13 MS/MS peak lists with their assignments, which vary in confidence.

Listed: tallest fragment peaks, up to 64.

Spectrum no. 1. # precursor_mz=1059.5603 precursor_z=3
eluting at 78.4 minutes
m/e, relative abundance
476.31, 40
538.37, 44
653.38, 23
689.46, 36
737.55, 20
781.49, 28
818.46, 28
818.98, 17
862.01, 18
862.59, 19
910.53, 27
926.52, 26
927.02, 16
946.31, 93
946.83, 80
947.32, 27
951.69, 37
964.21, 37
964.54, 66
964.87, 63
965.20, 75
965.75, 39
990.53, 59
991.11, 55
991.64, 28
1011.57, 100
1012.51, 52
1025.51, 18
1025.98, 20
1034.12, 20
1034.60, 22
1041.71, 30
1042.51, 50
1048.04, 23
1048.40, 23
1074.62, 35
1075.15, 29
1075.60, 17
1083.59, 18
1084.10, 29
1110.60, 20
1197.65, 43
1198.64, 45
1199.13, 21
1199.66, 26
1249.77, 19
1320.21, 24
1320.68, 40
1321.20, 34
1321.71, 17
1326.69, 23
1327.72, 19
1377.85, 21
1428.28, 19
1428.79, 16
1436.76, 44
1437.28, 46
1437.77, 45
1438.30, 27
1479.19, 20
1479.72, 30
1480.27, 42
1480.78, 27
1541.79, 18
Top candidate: [iTRAQ8plex]-K[iTRAQ8plex]VDNALQSGNSQESVTEQDSK[iTRAQ8plex] (99%)
Error: -4.2 ppm
Cleavages seen: 14 of 20
Stretches of unproven order: V2-D3, N4-L6, S8-N10, S20-K21
Peak labels: y6 at 1011.57 | y15^2+ at 964.54 | b13^2+ at 990.53 | y6 13C at 1012.51 | b17^2+ at 1198.64 | y2 at 538.37 | y8 at 1197.65 | b3^2+ at 476.31 | b3 at 951.69 | b7^2+ at 689.46 | y4 at 781.49 | b10^2+ or b2-18 at 818.46 | y5 at 910.53 | b19^2+ at 1320.21 | y3 at 653.38 | y9 at 1326.69 | b7 at 1377.85 | b14^2+ at 1034.12 | y7 at 1110.60 | b1 at 737.55 | b6 at 1249.77 | y9 13C at 1327.72 | b11^2+ at 862.01 | b15^2+ at 1083.59 | y11 at 1541.79

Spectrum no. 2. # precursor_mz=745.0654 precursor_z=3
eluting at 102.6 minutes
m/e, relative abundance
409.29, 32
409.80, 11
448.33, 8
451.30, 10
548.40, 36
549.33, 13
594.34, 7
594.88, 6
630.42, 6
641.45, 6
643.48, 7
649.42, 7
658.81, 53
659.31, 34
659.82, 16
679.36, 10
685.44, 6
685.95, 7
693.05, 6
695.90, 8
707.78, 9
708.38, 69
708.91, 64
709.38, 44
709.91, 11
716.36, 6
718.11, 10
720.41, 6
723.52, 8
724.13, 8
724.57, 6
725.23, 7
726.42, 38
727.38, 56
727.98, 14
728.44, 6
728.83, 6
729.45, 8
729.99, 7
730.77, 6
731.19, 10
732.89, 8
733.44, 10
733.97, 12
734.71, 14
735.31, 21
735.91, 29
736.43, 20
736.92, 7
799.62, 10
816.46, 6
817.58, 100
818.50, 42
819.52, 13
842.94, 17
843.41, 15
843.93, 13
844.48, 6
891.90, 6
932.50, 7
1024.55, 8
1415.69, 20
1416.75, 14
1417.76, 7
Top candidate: [iTRAQ8plex]-GMYDGPVYEVPATPK[iTRAQ8plex] via the M+1 peak (99%)
Cleavages seen: 8 of 14
Protein: Dihydropyrimidinase-related protein 1 (Crmp1, P97427)
Stretches of unproven order: G1-V7
Peak labels: y5 at 817.58 | b10^2+ at 708.38 | b9^2+ at 658.81 | y5 13C at 818.50 | y2 at 548.40 | y5^2+ at 409.29 | b10 at 1415.69 | b13^2+ at 842.94 | b10 13C at 1416.75 | y2 13C at 549.33 | y5-18 at 799.62 | y1 at 451.30 | b7 at 1024.55 | y3 at 649.42 | b8^2+ at 594.34 | y4 at 720.41

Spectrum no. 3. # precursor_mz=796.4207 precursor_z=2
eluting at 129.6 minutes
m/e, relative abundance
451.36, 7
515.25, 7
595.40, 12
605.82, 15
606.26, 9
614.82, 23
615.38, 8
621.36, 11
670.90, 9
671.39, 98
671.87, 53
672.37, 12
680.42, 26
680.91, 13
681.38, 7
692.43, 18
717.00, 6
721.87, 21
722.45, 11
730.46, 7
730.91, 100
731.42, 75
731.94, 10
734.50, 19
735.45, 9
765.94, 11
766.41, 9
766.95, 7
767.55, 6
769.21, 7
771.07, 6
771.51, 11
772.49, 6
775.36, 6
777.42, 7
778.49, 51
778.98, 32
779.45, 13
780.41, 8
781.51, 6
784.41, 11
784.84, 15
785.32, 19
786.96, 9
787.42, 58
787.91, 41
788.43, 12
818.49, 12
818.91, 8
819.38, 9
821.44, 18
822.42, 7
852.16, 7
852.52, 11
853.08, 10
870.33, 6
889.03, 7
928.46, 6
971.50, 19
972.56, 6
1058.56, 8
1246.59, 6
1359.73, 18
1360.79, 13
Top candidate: [iTRAQ8plex]-DSTYSLSSTLTL (85%)
Error: -1.7 ppm
Cleavages seen: 6 of 11
Stretches of unproven order: D1-Y4, S8-T9, T11-L12
Peak labels: prec-18^2+ at 787.42 | y7 at 734.50 | b6 at 971.50 | y8 at 821.44 | b10 at 1359.73 | b10 13C at 1360.79 | y6 at 621.36 | b4 at 771.51 | y7 13C at 735.45 | b7 at 1058.56 | y8 13C at 822.42 | b9 at 1246.59 | b6 13C at 972.56 | b4 13C at 772.49

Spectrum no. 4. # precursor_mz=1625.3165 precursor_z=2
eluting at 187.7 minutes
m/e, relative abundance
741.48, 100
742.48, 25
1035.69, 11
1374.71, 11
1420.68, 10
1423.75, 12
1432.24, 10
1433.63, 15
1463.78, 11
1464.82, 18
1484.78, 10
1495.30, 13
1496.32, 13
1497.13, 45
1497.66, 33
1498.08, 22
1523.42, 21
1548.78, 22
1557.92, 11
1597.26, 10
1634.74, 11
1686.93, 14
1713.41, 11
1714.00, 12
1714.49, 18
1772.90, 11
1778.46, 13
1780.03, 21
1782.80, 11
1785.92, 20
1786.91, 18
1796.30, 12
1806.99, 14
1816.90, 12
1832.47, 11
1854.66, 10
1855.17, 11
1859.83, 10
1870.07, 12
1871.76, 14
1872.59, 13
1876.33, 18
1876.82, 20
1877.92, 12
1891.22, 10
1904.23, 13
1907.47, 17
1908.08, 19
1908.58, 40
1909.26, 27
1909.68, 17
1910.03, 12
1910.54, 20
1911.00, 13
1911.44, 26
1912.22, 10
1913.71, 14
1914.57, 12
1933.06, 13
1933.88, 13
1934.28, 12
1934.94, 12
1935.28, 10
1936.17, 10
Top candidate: [iTRAQ8plex]-TVGMVAGDEETYEVFAELFDPVIQER via the M+1 peak (70%)
Peak labels: y6 at 741.48 | y6 13C at 742.48 | b14 at 1785.92 | b14 13C at 1786.91 | b13 at 1686.93 | b15 at 1933.06 | b15 13C at 1933.88 | b12 at 1557.92 | y15 at 1855.17 | y12 at 1463.78 | b8 at 1035.69

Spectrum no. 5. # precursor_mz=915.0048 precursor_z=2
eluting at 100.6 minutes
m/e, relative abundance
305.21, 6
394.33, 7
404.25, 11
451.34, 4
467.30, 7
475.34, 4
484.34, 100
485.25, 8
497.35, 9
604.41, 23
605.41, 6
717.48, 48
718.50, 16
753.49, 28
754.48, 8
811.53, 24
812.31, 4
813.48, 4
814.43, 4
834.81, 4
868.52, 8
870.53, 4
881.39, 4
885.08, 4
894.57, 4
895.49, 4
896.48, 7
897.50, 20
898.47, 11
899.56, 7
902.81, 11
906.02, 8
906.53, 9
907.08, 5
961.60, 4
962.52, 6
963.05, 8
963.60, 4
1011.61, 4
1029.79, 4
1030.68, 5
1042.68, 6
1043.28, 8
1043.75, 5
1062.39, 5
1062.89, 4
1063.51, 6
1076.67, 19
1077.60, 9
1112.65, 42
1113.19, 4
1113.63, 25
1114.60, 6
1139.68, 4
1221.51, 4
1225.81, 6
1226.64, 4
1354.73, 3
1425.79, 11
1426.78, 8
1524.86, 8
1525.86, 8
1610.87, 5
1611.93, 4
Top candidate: [iTRAQ8plex]-VAEIPFN[Deamidated]STNK[iTRAQ8plex] (90%)
Error: -13.2 ppm
Cleavages seen: 7 of 10
Stretches of unproven order: P5-F6, S8-N10
Peak labels: b4 at 717.48 | y7 at 1112.65 | y4 at 753.49 | b3 at 604.41 | b7 at 1076.67 | b4 13C at 718.50 | b1 at 404.25 | y10 at 1425.79 | b7 13C at 1077.60 | y4 13C at 754.48 | y10 13C at 1426.78 | prec-18^2+ at 906.02 | y5 at 868.52 | b3 13C at 605.41 | y8 at 1225.81 | b2 at 475.34 | b6 at 961.60 | y8 13C at 1226.64 | y1 at 451.34 | y9 at 1354.73

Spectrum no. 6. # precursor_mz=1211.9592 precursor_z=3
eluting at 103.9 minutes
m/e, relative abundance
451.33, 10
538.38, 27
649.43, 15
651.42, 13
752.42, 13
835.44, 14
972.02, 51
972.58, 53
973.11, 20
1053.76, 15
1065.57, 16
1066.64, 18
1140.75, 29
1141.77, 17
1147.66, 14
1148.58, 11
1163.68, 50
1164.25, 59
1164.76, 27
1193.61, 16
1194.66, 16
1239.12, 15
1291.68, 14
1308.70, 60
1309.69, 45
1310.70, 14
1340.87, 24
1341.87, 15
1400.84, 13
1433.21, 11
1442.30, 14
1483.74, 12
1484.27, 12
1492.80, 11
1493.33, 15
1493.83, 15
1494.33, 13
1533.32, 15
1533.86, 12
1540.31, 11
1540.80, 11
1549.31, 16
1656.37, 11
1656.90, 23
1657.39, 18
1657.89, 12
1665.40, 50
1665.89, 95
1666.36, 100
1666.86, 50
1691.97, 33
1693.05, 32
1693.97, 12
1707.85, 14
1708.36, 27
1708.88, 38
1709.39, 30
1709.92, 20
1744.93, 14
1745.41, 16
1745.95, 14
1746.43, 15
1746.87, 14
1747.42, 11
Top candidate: [iTRAQ8plex]-SQESVTEQDSK[iTRAQ8plex]DSTYSLSSTLTLSK[iTRAQ8plex] (90%)
Error: -13.2 ppm
Cleavages seen: 12 of 24
Stretches of unproven order: S1-E3, S4-V5, T6-E7, S10-D12, S13-Y15, S16-L17, S19-T22
Peak labels: b9 at 1308.70 | b12^2+ at 972.02 | y16^2+ at 1163.68 | b9 13C at 1309.69 | y13 at 1691.97 | y13 13C at 1693.05 | y8 at 1140.75 | y2 at 538.38 | y10 at 1340.87 | y8 13C at 1141.77 | b8 at 1193.61 | b7 at 1065.57 | y7 at 1053.76 | y22^2+ at 1493.33 | b3 at 649.43 | y10 13C at 1341.87 | b15^2+ at 1147.66 | b5 at 835.44 | y3 at 651.42 | y4 or y11^2+ at 752.42 | y1 at 451.33

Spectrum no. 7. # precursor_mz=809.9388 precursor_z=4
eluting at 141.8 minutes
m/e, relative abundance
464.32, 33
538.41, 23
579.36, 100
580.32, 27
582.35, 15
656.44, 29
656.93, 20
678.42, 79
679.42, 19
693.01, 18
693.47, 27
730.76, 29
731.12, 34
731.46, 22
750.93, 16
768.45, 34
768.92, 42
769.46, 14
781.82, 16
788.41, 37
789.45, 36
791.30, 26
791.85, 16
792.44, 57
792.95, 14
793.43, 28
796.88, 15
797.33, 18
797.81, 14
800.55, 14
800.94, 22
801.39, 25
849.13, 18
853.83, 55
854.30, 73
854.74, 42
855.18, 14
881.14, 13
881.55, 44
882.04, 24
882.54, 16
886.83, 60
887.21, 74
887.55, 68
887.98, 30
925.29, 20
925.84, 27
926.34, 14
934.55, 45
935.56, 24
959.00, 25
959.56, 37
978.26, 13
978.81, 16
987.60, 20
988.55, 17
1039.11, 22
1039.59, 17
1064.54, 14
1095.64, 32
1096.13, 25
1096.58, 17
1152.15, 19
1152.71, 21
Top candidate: FLEQQNQVLQTK[iTRAQ8plex]WELLQQVDTSTR (90%)
Error: +3.6 ppm
Cleavages seen: 8 of 23
Protein: Keratin, type II cytoskeletal 1 (KRT1, P04264)
Stretches of unproven order: F1-V8, L9-K12, W13-E14, T21-R24
Peak labels: y5 at 579.36 | y6 at 678.42 | y8 at 934.55 | b12^2+ at 881.55 | y4 at 464.32 | b15^2+ at 1095.64 | y5 13C at 580.32 | y8 13C at 935.56 | b14^2+ at 1039.11 | b8 at 987.60 | b16^2+ at 1152.15 | y6 13C at 679.42

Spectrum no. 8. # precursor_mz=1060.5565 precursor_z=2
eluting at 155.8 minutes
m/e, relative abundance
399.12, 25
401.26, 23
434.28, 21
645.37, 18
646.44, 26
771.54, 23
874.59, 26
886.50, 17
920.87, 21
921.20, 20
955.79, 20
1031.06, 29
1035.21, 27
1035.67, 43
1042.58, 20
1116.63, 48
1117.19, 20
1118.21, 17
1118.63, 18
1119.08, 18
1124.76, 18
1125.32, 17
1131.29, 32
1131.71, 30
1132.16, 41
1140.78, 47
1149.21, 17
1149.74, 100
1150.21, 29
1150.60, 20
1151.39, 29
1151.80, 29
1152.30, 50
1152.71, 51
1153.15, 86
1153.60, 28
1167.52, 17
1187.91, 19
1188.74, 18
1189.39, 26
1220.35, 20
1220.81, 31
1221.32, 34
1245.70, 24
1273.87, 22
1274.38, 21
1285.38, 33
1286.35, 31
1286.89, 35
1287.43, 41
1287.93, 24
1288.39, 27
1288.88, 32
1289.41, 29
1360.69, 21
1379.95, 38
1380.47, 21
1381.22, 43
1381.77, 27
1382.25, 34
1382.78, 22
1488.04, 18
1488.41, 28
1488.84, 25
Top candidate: [iTRAQ8plex]-EVLLDEDDDLWIALR via the M+1 peak (60%)
Peak labels: y9 at 1116.63 | b3 at 646.44 | b5 at 874.59 | y10 at 1245.70 | y6 at 771.54 | b1 at 434.28 | y11 at 1360.69 | b7 at 1118.63 | y7 at 886.50

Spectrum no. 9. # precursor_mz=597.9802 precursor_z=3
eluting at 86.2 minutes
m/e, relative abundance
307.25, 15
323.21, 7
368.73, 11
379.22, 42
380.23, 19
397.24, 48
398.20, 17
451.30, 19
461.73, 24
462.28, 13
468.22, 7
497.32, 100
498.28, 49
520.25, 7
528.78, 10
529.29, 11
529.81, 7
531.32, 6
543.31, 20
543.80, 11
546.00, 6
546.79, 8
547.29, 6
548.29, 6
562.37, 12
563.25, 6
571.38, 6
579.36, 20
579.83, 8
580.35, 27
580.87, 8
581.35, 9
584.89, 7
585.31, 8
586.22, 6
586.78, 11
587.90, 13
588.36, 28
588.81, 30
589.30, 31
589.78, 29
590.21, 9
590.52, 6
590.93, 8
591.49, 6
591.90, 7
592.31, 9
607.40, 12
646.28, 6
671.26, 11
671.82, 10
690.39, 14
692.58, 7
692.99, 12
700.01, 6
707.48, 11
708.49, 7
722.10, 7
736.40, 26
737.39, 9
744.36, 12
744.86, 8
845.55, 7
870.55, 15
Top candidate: [iTRAQ8plex]-YMHWYQQK[iTRAQ8plex] (99%)
Error: -11.1 ppm
Cleavages seen: 6 of 7
Stretches of unproven order: M2-H3
Peak labels: b3 at 736.40 | b4^2+ at 461.73 | y2 at 579.36 | b5^2+ at 543.31 | y1 at 451.30 | y4 at 870.55 | y3-17 at 690.39 | y2-17 at 562.37 | b6^2+ at 607.40 | b3^2+ at 368.73 | b7^2+ at 671.26 | y5^2+ at 529.29 | y3 at 707.48 | prec-18^3+ at 592.31 | b3 13C at 737.39 | b1 at 468.22 | a2 at 571.38

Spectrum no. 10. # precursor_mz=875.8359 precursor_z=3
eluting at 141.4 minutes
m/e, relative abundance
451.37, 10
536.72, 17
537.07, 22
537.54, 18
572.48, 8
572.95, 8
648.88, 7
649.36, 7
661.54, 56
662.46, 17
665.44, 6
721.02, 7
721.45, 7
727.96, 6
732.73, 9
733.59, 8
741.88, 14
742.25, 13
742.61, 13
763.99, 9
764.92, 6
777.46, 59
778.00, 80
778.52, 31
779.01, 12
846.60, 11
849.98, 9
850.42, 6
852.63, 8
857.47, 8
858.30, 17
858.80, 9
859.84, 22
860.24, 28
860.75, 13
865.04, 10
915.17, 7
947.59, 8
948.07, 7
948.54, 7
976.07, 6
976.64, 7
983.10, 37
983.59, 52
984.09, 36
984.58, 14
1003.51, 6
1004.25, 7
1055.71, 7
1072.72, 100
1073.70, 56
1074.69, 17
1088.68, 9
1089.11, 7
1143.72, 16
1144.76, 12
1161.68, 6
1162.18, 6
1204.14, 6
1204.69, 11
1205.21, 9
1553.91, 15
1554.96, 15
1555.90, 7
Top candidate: K[iTRAQ8plex]EDLVFIFWAPENAPLK[iTRAQ8plex] (90%)
Error: +1.2 ppm
Cleavages seen: 7 of 16
Protein: Cofilin-1 (Cfl1, P18760)
Stretches of unproven order: K1-F8, P11-E12, P15-L16
Peak labels: y7 at 1072.72 | b10^2+ at 777.46 | y3 at 661.54 | y7 13C at 1073.70 | b14^2+ at 983.10 | y12-18^2+ at 860.24 | y7^2+ at 537.07 | y3 13C at 662.46 | y8 at 1143.72 | b10 at 1553.91 | b10 13C at 1554.96 | b9^2+ at 741.88 | y8 13C at 1144.76 | y5 at 846.60 | y1 at 451.37 | y4 at 732.73 | b13^2+ at 947.59 | y8^2+ at 572.48 | y7-17 at 1055.71 | b8^2+ at 648.88 | y9^2+ at 665.44

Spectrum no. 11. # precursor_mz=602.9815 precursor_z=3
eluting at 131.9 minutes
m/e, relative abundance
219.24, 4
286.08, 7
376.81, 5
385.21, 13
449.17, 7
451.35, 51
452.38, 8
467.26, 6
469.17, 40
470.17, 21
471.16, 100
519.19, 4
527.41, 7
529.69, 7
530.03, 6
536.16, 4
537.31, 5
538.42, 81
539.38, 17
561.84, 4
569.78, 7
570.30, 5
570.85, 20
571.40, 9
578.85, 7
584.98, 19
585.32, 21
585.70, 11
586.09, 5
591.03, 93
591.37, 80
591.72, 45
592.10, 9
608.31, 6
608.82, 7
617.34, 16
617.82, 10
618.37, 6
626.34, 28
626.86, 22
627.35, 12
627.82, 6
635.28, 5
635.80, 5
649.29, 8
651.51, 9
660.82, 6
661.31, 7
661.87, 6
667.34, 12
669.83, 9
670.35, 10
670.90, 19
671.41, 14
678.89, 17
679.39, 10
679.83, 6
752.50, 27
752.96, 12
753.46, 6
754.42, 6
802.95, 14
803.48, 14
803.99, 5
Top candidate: [iTRAQ8plex]-VHPNGSDEESK[iTRAQ8plex] (95%)
Error: -7.9 ppm
Cleavages seen: 5 of 10
Protein: Speckle-type BTB/POZ protein family member 2 (Spopfm2, Q3UTC4)
Stretches of unproven order: V1-P3, G5-E8
Peak labels: y2 at 538.42 | y1 at 451.35 | b9-18^2+ at 626.34 | b4 at 752.50 | y8^2+ at 585.32 | b8^2+ at 570.85 | y2 13C at 539.38 | b10^2+ at 678.89 | y3 at 667.34 | b10-18^2+ at 669.83 | y1 13C at 452.38

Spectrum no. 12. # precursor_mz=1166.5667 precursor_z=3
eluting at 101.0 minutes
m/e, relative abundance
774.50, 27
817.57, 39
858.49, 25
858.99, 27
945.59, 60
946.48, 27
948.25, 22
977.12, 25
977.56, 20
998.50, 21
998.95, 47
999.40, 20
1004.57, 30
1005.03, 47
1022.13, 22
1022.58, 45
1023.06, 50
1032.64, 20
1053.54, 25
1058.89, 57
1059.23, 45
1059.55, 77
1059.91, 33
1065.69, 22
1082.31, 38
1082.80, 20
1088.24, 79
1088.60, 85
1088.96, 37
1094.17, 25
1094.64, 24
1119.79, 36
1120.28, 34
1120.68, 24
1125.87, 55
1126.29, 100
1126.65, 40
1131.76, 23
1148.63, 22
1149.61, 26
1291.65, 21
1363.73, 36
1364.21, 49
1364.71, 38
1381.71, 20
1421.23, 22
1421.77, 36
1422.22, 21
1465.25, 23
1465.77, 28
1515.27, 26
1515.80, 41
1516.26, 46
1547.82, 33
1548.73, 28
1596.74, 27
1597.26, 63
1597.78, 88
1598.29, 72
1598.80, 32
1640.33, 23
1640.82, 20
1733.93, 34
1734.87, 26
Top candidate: [iTRAQ8plex]-VDNALQSGNSQESVTEQDSK[iTRAQ8plex]DSTYSLS (90%)
Error: -3.4 ppm
Cleavages seen: 11 of 26
Stretches of unproven order: V1-L5, G8-E12, S13-V14, T15-D18, S19-K20, S22-T23, L26-S27
Peak labels: b24^2+ at 1597.26 | b6 at 945.59 | b5 at 817.57 | b20^2+ at 1363.73 | b14 at 1733.93 | b12 or y26^2+ at 1547.82 | b12^2+ at 774.50 | b6 13C at 946.48 | b23^2+ at 1515.27 | b14 13C at 1734.87 | b14-18^2+ at 858.49 | b25^2+ at 1640.33 | b21^2+ at 1421.23 | y9 at 1291.65 | b7 at 1032.64

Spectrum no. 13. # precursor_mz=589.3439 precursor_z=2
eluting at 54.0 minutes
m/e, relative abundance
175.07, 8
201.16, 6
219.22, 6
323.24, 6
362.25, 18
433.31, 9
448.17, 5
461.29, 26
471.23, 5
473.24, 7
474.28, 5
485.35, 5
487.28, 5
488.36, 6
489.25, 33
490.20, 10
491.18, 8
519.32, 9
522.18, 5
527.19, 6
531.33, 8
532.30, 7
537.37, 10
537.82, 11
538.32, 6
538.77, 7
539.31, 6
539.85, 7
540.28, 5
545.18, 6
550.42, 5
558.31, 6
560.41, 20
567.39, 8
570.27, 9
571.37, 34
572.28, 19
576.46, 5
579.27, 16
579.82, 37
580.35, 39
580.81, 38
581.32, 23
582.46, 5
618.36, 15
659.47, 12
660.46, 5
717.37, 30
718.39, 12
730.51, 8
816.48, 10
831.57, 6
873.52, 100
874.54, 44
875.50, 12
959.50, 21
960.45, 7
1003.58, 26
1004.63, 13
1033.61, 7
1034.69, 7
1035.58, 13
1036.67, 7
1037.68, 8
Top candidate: [iTRAQ8plex]-GVVVATGDR (99%)
Error: -3.1 ppm
Cleavages seen: 7 of 8
Protein: Sodium/potassium-transporting ATPase subunit alpha-3 (Atp1a3, Q6PIC6)
Stretches of unproven order: G7-D8
Peak labels: prec-18^2+ at 580.35 | y7 at 717.37 | b2 at 461.29 | b8 at 1003.58 | b3 at 560.41 | b1 at 362.25 | y6 at 618.36 | b8 13C at 1004.63 | y7 13C at 718.39 | b4 at 659.47 | y8 at 816.48 | y5 at 519.32 | a2 at 433.31 | b5 at 730.51 | y1 at 175.07 | b6 at 831.57 | y4 at 448.17 | b4 13C at 660.46

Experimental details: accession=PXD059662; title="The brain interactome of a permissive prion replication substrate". The biological source of the sample is Mus musculus. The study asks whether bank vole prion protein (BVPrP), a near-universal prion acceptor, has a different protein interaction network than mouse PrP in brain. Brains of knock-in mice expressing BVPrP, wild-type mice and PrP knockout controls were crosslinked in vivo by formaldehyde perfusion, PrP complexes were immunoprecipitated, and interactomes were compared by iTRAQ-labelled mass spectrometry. The sample: material: brain; treatment: in vivo formaldehyde crosslinking (transcardiac perfusion); extract: anti-PrP immunoprecipitation eluate (HuM-D18 Fab), tryptic peptides. The protease here was trypsin. MS/MS on Orbitrap Fusion, fragmentation by CID. Fragment tolerance: 0.5 m/z.